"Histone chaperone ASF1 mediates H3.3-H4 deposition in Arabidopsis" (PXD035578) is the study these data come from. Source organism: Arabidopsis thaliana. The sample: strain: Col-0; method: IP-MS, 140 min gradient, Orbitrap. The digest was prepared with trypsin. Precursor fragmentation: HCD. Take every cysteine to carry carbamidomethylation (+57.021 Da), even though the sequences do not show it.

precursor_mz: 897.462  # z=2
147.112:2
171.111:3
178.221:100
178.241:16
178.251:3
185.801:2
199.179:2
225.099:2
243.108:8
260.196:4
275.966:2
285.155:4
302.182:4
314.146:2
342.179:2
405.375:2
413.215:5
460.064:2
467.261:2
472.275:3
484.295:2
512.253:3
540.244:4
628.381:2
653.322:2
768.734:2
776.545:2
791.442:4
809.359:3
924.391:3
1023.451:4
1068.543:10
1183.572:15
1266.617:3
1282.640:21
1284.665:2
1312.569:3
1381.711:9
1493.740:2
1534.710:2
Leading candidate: VANQVVDNYYRPDLK
Est. probability: 99%
Modifications: none
Matched intensity: 34%
Bonds covered: 11 of 14
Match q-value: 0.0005
Precursor neutral mass: 1792.909 Da
Cleavage: one end was not made by the enzyme
Residues the ladder does not order: V1-A2, N8-Y9, P12-D13
Marked peaks: y(10) 1282.640, y(9) 1183.572, y(8) 1068.543, y(11) 1381.711, b(4) 413.215, y(6) 791.442, b(3) 285.155, y(2) 260.196, b(2) 171.111, y(4) 472.275, internal ANQ 314.146, b(13) 1534.710, b(11)-17(2+) 653.322, internal NQV 342.179, y(5) 628.381, y(1) 147.112